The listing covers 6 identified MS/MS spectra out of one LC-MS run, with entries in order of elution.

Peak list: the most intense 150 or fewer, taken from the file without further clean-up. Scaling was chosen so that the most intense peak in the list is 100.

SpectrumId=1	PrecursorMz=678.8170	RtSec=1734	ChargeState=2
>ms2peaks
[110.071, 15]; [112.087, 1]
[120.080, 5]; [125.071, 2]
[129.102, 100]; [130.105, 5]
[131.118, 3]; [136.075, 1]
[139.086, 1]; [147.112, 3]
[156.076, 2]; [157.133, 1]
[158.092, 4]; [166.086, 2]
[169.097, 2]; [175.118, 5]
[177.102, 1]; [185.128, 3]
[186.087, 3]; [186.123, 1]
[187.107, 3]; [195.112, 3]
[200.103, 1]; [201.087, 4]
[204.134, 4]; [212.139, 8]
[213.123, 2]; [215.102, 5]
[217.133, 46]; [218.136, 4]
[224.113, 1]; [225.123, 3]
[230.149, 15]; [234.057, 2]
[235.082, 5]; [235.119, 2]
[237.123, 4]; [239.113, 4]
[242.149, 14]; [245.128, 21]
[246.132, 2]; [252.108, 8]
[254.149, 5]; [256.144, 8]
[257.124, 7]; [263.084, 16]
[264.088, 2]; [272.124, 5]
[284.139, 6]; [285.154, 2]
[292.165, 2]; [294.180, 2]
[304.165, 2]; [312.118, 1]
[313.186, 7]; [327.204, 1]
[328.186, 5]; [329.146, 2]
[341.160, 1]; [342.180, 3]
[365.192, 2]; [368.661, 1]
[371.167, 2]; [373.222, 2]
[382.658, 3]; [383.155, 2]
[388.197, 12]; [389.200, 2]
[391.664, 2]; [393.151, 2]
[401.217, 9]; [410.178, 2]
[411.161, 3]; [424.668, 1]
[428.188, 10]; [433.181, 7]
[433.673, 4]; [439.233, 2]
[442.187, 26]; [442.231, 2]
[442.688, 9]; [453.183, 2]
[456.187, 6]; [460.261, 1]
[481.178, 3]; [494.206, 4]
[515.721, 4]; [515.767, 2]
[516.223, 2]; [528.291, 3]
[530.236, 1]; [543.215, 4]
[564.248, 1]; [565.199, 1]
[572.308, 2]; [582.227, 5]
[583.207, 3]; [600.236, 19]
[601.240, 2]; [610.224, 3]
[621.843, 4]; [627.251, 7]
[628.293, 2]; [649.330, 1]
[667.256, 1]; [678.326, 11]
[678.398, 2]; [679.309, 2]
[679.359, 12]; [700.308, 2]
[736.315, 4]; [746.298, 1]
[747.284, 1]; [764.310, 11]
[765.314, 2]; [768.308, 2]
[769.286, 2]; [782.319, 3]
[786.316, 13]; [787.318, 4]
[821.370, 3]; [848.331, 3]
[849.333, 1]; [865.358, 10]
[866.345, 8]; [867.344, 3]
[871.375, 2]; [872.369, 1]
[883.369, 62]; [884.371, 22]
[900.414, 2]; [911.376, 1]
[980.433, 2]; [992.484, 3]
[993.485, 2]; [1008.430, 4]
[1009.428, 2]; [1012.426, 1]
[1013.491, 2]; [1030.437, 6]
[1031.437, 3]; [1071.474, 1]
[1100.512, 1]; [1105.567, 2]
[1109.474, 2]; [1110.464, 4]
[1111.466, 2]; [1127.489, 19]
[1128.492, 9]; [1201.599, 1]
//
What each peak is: 257.124 y2 +HT | 371.167 y3 +N | 428.188 y4 +G | 543.215 y5 +D | 600.236 y6 +G | 786.316 y7 +W | 883.369 y8 +P | 442.187 y8 2+ | 1030.437 y9 +F | 515.721 y9 2+ | 1127.489 y10 +P | 564.248 y10 2+ | 628.293 y11 2+ +K | 230.149 b2 +TK | 327.204 b3 +P | 1100.512 b10 | 239.113 y2-H2O | 410.178 y4-H2O | 411.161 y4-NH3 | 582.227 y6-H2O | 583.207 y6-NH3 | 768.308 y7-H2O | 769.286 y7-NH3 | 865.358 y8-H2O | 866.345 y8-NH3 | 433.181 y8-H2O 2+ | 433.673 y8-NH3 2+ | 1012.426 y9-H2O | 1109.474 y10-H2O | 1110.464 y10-NH3 | 212.139 b2-H2O | 213.123 b2-NH3 | 341.160 int. PWG | 342.180 int. PFP | 373.222 int. KPF | 456.187 int. PWGD | 627.251 int. PWGDGN | 700.308 int. PFPWGD | 110.071 H immonium | 120.080 F immonium | 442.688 y8 2+ M+1 | 516.223 y9 2+ M+1 | 601.240 y6 M+1 | 787.318 y7 M+1 | 867.344 y8-NH3 M+1 | 884.371 y8 M+1 | 1031.437 y9 M+1 | 1111.466 y10-NH3 M+1 | 1128.492 y10 M+1
Assignment: TKPFPWGDGNHT 99%
From protein: Cytochrome c oxidase subunit 6A1, mitochondrial (COX6A1, P12074) | Neutral mass: 1355.619 Da

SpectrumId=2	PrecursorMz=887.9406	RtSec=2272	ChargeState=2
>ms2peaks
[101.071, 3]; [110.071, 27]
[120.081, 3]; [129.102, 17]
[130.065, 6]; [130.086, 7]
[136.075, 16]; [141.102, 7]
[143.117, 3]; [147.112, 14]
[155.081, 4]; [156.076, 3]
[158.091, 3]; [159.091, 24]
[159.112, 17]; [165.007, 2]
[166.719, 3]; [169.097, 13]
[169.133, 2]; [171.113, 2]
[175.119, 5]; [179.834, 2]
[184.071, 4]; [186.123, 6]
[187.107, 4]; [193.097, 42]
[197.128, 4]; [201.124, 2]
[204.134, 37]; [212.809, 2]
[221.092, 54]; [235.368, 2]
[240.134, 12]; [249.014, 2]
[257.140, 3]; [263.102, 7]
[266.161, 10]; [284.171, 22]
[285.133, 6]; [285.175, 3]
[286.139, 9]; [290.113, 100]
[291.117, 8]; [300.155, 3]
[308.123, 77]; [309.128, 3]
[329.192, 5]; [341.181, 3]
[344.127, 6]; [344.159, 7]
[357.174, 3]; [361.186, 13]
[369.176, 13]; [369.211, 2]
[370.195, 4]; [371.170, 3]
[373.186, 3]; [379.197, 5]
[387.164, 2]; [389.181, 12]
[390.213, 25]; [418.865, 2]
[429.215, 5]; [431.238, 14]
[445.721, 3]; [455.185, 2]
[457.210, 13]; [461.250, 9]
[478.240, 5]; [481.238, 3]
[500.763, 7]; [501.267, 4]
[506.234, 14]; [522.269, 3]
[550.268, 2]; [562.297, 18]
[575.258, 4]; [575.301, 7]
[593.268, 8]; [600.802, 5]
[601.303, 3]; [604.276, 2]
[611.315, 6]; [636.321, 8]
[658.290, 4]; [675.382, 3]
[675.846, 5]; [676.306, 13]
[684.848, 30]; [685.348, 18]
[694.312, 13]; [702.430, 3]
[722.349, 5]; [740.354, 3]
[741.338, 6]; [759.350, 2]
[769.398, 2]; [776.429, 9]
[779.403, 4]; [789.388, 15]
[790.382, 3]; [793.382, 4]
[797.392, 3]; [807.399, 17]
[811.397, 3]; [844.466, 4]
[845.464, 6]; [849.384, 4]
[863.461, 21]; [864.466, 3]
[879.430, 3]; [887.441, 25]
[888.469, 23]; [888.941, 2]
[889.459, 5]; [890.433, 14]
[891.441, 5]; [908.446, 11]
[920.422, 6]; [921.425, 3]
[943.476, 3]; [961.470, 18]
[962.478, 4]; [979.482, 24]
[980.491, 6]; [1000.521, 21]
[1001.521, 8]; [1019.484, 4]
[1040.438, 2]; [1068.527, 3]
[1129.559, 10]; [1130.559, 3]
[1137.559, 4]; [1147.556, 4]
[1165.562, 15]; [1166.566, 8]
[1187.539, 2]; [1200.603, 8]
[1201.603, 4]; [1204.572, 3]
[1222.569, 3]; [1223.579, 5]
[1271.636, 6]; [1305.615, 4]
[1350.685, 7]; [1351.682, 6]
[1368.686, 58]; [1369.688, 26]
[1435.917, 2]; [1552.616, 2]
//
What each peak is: 147.112 y1 +K | 204.134 y2 +G | 390.213 y3 +W | 461.250 y4 +A | 562.297 y5 +T | 675.382 y6 +I | 776.429 y7 +T | 863.461 y8 +S | 1000.521 y9 +H | 500.763 y9 2+ | 1129.559 y10 +E | 1200.603 y11 +A | 600.802 y11 2+ | 1271.636 y12 +A | 636.321 y12 2+ | 1368.686 y13 +P | 684.848 y13 2+ | 221.092 b2 +GY | 308.123 b3 +S | 129.102 y1-H2O | 130.086 y1-NH3 | 186.123 y2-H2O | 187.107 y2-NH3 | 373.186 y3-NH3 | 1350.685 y13-H2O | 675.846 y13-H2O 2+ | 290.113 b3-H2O | 389.181 b4-H2O | 193.097 a2 | 879.430 parent-NH3 2+ | 141.102 int. PA-CO | 169.097 int. PA | 169.133 int. VP-CO | 197.128 int. VP | 240.134 int. PAA | 369.176 int. PAAE | 455.185 int. EHST | 506.234 int. PAAEH | 593.268 int. PAAEHS | 110.071 H immonium | 136.075 Y immonium | 159.091 W immonium | 291.117 b3-H2O M+1 | 309.128 b3 M+1 | 501.267 y9 2+ M+1 | 601.303 y11 2+ M+1 | 685.348 y13 2+ M+1 | 864.466 y8 M+1 | 1001.521 y9 M+1 | 1130.559 y10 M+1 | 1201.603 y11 M+1 | 1351.682 y13-H2O M+1 | 1369.688 y13 M+1
Assignment: GYSVPAAEHSTITAWGK 99%
From protein: Nicotinamide phosphoribosyltransferase (NAMPT, P43490) | Neutral mass: 1773.867 Da

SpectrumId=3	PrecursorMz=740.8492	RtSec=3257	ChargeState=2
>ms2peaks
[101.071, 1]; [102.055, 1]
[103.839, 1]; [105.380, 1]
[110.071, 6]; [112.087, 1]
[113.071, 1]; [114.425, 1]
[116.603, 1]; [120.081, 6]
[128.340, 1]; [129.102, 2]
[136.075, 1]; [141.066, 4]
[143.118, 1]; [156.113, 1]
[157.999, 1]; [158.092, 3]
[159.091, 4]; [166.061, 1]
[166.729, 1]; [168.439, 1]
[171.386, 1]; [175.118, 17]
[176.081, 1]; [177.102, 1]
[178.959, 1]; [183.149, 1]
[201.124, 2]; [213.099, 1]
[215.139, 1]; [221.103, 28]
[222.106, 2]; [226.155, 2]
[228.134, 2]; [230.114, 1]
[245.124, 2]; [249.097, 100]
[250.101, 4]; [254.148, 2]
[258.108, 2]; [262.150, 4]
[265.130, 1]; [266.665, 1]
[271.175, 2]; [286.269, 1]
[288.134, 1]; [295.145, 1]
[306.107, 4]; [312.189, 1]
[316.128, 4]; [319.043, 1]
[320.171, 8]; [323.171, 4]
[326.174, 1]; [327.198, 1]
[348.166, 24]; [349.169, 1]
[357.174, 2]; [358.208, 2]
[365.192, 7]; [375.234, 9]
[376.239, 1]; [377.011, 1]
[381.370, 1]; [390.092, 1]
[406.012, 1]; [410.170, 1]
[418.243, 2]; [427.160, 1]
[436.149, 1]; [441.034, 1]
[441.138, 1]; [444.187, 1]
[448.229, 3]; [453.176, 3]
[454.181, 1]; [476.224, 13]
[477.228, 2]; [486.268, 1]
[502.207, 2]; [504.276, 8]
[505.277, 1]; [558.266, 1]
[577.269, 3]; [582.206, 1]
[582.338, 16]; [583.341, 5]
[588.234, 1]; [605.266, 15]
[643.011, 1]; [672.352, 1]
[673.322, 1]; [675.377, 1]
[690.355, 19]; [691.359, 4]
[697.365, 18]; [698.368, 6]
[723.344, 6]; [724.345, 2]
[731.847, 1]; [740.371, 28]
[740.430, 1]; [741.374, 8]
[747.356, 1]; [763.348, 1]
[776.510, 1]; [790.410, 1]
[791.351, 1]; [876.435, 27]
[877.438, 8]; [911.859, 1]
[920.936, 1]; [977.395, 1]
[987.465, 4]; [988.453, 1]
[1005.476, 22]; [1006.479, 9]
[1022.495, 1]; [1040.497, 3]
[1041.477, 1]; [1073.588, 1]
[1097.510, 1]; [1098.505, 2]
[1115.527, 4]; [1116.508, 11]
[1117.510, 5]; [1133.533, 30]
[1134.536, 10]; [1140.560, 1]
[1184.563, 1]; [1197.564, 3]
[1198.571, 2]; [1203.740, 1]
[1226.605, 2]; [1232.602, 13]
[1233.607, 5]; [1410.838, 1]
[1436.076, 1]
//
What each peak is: 175.118 y1 +R | 262.150 y2 +S | 375.234 y3 +L | 504.276 y4 +E | 690.355 y5 +W | 876.435 y6 +W | 1005.476 y7 +E | 1133.533 y8 +Q | 1232.602 y9 +V | 249.097 b2 +(pyro)-QH | 348.166 b3 +V | 476.224 b4 +Q | 605.266 b5 +E | 791.351 b6 +W | 158.092 y1-NH3 | 245.124 y2-NH3 | 358.208 y3-NH3 | 486.268 y4-H2O | 673.322 y5-NH3 | 987.465 y7-H2O | 988.453 y7-NH3 | 1115.527 y8-H2O | 1116.508 y8-NH3 | 558.266 y8-H2O 2+ | 588.234 b5-NH3 | 221.103 a2 | 320.171 a3 | 448.229 a4 | 577.269 a5 | 763.348 a6 | 731.847 parent-H2O 2+ | 201.124 int. LS | 228.134 int. VQ | 230.114 int. QE-CO | 258.108 int. QE | 288.134 int. EW-CO | 316.128 int. EW | 357.174 int. VQE | 365.192 int. HVQ | 444.187 int. QEW | 502.207 int. EWW | 101.071 Q immonium | 102.055 E immonium | 110.071 H immonium | 112.087 R-NH3 immonium | 159.091 W immonium | 222.106 a2 M+1 | 250.101 b2 M+1 | 349.169 b3 M+1 | 376.239 y3 M+1 | 477.228 b4 M+1 | 505.277 y4 M+1 | 691.359 y5 M+1 | 877.438 y6 M+1 | 1006.479 y7 M+1 | 1117.510 y8-NH3 M+1 | 1134.536 y8 M+1 | 1233.607 y9 M+1
Assignment: (pyro)-QHVQEWWELSR 99%
Neutral mass: 1479.684 Da

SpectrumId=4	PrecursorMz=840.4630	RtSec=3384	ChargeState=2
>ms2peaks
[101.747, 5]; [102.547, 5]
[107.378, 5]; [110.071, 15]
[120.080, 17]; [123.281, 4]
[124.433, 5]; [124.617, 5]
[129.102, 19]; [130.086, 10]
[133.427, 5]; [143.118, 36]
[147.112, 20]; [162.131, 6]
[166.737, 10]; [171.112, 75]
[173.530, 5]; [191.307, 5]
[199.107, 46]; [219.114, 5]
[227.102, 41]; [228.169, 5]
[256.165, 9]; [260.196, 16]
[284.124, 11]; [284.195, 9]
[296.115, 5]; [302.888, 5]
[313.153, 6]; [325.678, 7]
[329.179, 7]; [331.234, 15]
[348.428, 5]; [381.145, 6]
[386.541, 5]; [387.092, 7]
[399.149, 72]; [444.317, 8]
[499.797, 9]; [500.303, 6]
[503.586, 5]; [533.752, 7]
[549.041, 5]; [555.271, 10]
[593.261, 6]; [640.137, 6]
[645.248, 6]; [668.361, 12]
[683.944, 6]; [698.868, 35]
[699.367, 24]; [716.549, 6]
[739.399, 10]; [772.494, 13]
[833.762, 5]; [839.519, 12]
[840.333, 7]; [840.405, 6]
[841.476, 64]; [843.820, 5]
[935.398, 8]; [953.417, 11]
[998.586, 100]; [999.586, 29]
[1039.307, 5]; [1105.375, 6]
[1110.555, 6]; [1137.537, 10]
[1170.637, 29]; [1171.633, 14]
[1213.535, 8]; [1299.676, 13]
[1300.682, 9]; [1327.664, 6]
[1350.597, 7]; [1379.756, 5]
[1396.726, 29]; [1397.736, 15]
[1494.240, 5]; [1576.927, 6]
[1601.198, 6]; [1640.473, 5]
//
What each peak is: 147.112 y1 +K | 260.196 y2 +L | 331.234 y3 +A | 444.317 y4 +L | 772.494 y7 +NTL | 998.586 y9 +PE | 499.797 y9 2+ | 1170.637 y11 +GD | 1299.676 y12 +E | 1396.726 y13 +P | 698.868 y13 2+ | 171.112 b2 +AV | 284.195 b3 +I | 129.102 y1-H2O | 130.086 y1-NH3 | 143.118 a2 | 199.107 int. PE-CO | 227.102 int. PE | 284.124 int. PEG | 329.179 int. NTL | 399.149 int. PEGD | 668.361 int. PENTLL | 500.303 y9 2+ M+1 | 699.367 y13 2+ M+1 | 999.586 y9 M+1 | 1171.633 y11 M+1 | 1300.682 y12 M+1 | 1397.736 y13 M+1
Assignment: AVIPEGDPENTLLALK 99%
From protein: Ras GTPase-activating-like protein IQGAP2 (IQGAP2, Q13576) | Neutral mass: 1678.911 Da

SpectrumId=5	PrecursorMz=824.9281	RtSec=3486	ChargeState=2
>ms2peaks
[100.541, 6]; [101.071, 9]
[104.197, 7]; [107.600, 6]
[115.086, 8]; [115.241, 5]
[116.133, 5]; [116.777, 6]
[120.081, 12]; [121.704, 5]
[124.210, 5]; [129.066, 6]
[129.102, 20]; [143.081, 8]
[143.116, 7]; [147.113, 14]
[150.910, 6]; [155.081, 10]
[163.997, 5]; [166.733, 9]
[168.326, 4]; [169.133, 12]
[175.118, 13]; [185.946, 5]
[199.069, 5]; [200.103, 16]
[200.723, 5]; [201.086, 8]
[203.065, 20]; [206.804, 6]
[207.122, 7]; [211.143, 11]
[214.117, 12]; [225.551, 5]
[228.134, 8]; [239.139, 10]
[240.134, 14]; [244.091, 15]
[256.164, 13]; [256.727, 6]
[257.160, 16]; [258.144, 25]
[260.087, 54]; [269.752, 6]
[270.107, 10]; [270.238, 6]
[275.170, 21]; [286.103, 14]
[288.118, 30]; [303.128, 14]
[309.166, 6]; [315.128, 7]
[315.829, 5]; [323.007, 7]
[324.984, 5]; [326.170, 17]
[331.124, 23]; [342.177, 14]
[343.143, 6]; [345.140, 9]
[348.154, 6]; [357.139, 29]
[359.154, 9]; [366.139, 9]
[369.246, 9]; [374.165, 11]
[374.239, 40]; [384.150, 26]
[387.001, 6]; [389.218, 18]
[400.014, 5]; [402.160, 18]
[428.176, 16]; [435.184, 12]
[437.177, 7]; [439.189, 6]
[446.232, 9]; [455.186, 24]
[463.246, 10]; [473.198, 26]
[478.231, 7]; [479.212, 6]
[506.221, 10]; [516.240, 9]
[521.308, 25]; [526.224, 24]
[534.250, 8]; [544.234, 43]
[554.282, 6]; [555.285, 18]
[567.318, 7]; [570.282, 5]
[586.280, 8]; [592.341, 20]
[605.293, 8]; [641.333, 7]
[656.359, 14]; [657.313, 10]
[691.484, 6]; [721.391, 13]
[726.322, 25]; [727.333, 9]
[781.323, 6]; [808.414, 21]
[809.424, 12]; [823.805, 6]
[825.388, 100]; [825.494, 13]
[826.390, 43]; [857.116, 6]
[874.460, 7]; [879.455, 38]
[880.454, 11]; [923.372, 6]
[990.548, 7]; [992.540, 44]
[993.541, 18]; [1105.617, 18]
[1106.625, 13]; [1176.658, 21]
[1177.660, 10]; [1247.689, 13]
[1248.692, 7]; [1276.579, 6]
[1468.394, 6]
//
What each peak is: 147.113 y1 +K | 275.170 y2 +Q | 374.239 y3 +V | 521.308 y4 +F | 592.341 y5 +A | 721.391 y6 +E | 808.414 y7 +S | 879.455 y8 +A | 992.540 y9 +L | 1105.617 y10 +I | 1176.658 y11 +A | 1247.689 y12 +A | 203.065 b2 +SD | 260.087 b3 +G | 331.124 b4 +A | 402.160 b5 +A | 473.198 b6 +A | 544.234 b7 +A | 657.313 b8 +I | 129.102 y1-H2O | 257.160 y2-H2O | 258.144 y2-NH3 | 384.150 b5-H2O | 455.186 b6-H2O | 526.224 b7-H2O | 303.128 a4 | 374.165 a5 | 516.240 a7 | 115.086 int. AA-CO | 129.066 int. GA | 143.081 int. AA | 200.103 int. GAA | 201.086 int. EA | 214.117 int. AAA | 228.134 int. VQ | 244.091 int. DGA | 256.164 int. AAI | 270.107 int. ASE-H2O | 288.118 int. ASE | 315.128 int. DGAA | 348.154 int. EAF | 359.154 int. ASEA | 369.246 int. AAIL | 435.184 int. SEAF | 101.071 Q immonium | 120.081 F immonium | 809.424 y7 M+1 | 880.454 y8 M+1 | 993.541 y9 M+1 | 1106.625 y10 M+1 | 1177.660 y11 M+1 | 1248.692 y12 M+1
Assignment: SDGAAAAILASEAFVQK 99%
From protein: Sterol carrier protein 2 (SCP2, P22307) | Neutral mass: 1647.842 Da

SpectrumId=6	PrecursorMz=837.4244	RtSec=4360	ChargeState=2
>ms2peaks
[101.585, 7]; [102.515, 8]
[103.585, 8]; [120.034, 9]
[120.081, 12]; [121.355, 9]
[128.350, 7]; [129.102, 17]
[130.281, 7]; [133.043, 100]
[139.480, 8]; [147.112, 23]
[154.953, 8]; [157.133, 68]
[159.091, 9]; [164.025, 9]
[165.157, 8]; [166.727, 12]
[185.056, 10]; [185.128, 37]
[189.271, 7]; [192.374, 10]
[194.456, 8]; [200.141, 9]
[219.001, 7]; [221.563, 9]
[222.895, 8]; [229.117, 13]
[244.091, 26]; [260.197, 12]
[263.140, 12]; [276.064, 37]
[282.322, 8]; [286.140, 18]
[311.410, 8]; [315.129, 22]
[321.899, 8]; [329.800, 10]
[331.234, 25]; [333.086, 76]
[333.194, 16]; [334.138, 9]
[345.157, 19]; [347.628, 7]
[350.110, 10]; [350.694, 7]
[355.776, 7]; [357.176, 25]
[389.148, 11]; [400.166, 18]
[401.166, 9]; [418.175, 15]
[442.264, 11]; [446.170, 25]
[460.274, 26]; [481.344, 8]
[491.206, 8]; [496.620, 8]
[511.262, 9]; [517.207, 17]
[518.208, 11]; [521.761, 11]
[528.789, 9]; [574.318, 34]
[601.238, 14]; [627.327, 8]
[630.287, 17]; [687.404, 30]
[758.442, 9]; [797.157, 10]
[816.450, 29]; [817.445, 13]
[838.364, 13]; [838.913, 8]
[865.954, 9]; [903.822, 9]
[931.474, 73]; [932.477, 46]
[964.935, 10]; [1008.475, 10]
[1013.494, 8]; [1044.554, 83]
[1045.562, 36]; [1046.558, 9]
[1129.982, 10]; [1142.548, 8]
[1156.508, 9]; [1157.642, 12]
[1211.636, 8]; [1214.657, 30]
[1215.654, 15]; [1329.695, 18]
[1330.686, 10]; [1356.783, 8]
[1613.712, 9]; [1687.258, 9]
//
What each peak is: 147.112 y1 +K | 260.197 y2 +L | 331.234 y3 +A | 460.274 y4 +Q(deam) | 574.318 y5 +N | 687.404 y6 +L | 816.450 y7 +E | 931.474 y8 +D | 1044.554 y9 +I | 1157.642 y10 +L | 1214.657 y11 +G | 1329.695 y12 +D | 185.128 b2 +AL | 345.157 b3 +C(cam) | 517.207 b5 +DG | 630.287 b6 +L | 129.102 y1-H2O | 442.264 y4-H2O | 157.133 a2 | 286.140 int. DGL | 315.129 int. NQ(deam)A | 333.086 int. C(cam)DG | 357.176 int. ELN | 389.148 int. LC(cam)D | 446.170 int. LC(cam)DG | 133.043 C(cam) immonium | 518.208 b5 M+1 | 932.477 y8 M+1 | 1045.562 y9 M+1 | 1046.558 y9 M+2 | 1215.654 y11 M+1
Assignment: ALC(cam)DGLIDELNQ(deam)ALK 95%
From protein: Enoyl-CoA hydratase, mitochondrial (ECHS1, P30084) | Neutral mass: 1672.834 Da

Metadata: The origin of the sample is Homo sapiens. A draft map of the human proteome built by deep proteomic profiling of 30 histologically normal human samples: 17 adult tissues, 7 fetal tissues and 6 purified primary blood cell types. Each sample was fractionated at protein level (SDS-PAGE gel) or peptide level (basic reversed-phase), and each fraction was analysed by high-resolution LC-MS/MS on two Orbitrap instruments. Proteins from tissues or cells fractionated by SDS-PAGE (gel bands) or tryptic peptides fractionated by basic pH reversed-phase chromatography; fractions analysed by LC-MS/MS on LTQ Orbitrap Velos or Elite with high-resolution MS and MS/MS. The sample: clinical group: histologically normal; time: adult; material: liver; extract: basic reversed-phase peptide fractionation; method: basic reversed-phase fractionation, LTQ Orbitrap Velos; fraction: 12. Fragmentation by HCD.